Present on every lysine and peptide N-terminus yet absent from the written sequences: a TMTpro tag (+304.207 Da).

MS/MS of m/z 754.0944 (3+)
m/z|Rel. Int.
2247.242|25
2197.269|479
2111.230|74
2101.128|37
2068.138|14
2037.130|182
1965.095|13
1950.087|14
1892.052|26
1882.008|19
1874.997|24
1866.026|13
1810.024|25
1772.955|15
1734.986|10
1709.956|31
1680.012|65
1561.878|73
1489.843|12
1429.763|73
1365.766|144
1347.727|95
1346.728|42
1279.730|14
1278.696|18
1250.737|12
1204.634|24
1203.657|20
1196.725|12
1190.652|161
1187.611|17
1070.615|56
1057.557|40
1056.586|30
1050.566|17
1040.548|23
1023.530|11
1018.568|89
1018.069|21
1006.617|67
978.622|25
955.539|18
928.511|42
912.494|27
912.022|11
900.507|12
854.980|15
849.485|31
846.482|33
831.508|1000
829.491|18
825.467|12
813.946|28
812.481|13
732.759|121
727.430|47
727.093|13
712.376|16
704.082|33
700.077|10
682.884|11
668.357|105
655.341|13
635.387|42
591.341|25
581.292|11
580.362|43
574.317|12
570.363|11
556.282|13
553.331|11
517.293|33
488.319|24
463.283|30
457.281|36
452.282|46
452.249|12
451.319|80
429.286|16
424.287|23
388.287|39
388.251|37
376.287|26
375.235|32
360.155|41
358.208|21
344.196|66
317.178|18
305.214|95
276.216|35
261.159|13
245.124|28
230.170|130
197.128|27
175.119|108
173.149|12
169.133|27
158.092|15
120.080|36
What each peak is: 831.508: y7, 1190.652: y10, 1365.766: b7-CH4SO, 732.759: precursor-CH4SO+++, 175.119: y1, 305.214: cleaved tag, 1429.763: b7, 1561.878: b9-CH4SO, 1006.617: b4-CH4SO, 344.196: internal-PVF, 1070.615: b4, 635.387: y5, 360.155: internal-PFD, 457.281: internal-PVFI, 120.080: immonium F, 517.293: b2-CH4SO, 375.235: y3, 245.124: y2-NH3, 488.319: y4, 358.208: y3-NH3, 158.092: y1-NH3, 1772.955: b10, 2068.138: b13-H2O, 574.317: b3-CH4SO, 1250.737: b6-CH4SO, 452.249: b1, 570.363: internal-PVFIL, 581.292: b2
ID: M(ox)EGKPFDPVFILSR
Match probability: 0.99
Theoretical neutral mass: 2259.2583 Da
Bonds covered: 8 of 13
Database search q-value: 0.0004
Observed mass: 2259.261 Da
Residues the ladder does not order: G3-K4, P5-D7, P8-V9, L12-S13

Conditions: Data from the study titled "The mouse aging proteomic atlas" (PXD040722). Species sampled: Mus musculus. Conditions of this sample: strain: C57BL/6J; genotype: wild type; mixed in run: ages 6, 15, 24 and 30 months. Cleavage enzyme: trypsin. Spectra were acquired on Orbitrap Fusion Lumos.